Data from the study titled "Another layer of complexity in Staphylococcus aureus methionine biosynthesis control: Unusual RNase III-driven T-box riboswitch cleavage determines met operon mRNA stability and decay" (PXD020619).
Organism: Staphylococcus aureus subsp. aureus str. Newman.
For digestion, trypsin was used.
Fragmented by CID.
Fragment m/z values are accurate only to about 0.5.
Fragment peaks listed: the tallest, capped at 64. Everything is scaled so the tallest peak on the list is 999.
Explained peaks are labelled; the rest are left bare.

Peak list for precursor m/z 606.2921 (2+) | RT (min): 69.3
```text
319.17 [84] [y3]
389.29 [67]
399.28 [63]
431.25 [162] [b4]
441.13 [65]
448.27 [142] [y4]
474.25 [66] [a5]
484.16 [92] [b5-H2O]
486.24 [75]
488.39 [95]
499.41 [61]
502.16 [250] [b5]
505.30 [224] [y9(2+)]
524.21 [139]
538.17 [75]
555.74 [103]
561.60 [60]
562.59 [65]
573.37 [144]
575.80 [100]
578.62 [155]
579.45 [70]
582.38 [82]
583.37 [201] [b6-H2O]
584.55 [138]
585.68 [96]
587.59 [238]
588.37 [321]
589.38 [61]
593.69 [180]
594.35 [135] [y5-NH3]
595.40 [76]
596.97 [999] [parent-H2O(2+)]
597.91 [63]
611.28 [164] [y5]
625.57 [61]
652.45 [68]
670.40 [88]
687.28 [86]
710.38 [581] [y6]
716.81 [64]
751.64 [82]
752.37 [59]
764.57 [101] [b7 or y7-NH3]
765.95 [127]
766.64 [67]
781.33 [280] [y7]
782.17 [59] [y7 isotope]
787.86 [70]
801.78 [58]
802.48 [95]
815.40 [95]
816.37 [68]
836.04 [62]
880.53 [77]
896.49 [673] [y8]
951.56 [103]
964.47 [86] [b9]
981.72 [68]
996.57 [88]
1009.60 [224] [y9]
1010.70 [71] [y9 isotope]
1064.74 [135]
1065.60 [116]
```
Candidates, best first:
* SDIDAVYEATK (prob. 0.99)
Mods: none | Mass error: -1.7 ppm | Matched intensity: 52% | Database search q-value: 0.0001 | Observed mass: 1210.570 Da